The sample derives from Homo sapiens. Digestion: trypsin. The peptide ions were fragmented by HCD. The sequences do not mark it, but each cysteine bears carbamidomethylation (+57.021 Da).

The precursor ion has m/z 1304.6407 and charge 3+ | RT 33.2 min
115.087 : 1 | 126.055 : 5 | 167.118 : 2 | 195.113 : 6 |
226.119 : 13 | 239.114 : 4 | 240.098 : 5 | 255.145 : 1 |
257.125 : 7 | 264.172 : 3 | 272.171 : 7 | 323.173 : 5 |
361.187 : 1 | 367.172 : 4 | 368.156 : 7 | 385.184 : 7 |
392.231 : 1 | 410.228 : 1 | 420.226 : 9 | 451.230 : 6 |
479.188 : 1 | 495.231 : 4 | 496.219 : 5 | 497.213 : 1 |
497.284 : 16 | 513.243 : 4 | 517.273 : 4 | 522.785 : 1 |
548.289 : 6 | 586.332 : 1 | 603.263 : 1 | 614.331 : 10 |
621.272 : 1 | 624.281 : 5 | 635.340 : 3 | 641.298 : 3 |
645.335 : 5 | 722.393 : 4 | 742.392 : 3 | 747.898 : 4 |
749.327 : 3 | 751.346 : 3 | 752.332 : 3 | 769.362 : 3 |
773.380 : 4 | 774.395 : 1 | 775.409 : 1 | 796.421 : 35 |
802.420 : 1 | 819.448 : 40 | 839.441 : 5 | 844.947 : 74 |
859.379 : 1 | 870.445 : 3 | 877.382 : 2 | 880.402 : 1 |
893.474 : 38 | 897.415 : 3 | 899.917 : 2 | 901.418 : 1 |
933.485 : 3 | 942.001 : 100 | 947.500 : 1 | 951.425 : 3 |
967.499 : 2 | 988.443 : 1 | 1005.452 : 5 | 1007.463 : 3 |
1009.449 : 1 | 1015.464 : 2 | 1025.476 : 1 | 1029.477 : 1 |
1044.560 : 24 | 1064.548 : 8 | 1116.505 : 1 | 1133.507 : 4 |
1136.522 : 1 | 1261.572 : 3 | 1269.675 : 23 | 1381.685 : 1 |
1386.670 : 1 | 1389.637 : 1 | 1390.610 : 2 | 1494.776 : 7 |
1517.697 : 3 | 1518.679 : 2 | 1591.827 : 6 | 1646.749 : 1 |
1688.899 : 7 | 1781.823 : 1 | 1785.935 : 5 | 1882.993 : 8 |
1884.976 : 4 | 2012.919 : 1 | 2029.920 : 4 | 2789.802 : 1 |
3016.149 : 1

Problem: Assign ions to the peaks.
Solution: 942.001 is y17(2+), 844.947 is y15(2+), 819.448 is y7, 893.474 is y16(2+), 796.421 is y14(2+), 1044.560 is y9, 1269.675 is y11, 497.284 is y4, 226.119 is int(QP), 614.331 is int(PPPPPQ), 420.226 is int(QPPP), 1882.993 is y17, 272.171 is y2, 1688.899 is y15, 1494.776 is y13, 385.184 is int(QQQ), 257.125 is int(QQ), 1591.827 is y14, 195.113 is int(PP), 451.230 is int(QQPP), 645.335 is int(PPPQPQ), 1785.935 is y16, 323.173 is int(QPP), 1005.452 is b9, 513.243 is int(QQQQ), 2029.920 is b17, 1133.507 is b10, 722.393 is y6, 747.898 is y13(2+), 749.327 is b7, 635.340 is y11(2+), 1261.572 is b11, 933.485 is y17-17(2+), 1517.697 is b13, 877.382 is b8, 167.118 is int(PP-28), 603.263 is b6-18, 410.228 is y7(2+), 802.420 is y7-17, 947.500 is y8, 859.379 is b8-18, 522.785 is y9(2+), 1389.637 is b12, 621.272 is b6, 1381.685 is y24-17(2+), 255.145 is y2-17

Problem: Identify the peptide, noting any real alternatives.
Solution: MTPSGFQQQQQQQQQQQPPPPPQPQPQPPQPQPR (confident, 99%)

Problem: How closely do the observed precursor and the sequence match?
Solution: Calculated m/z 1304.6380 implies an error of +2.1 ppm.

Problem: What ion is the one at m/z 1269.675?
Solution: The identity of the m/z 1269.675 peak is y11: the last 11 residues (PQPQPPQPQPR), charge 1+.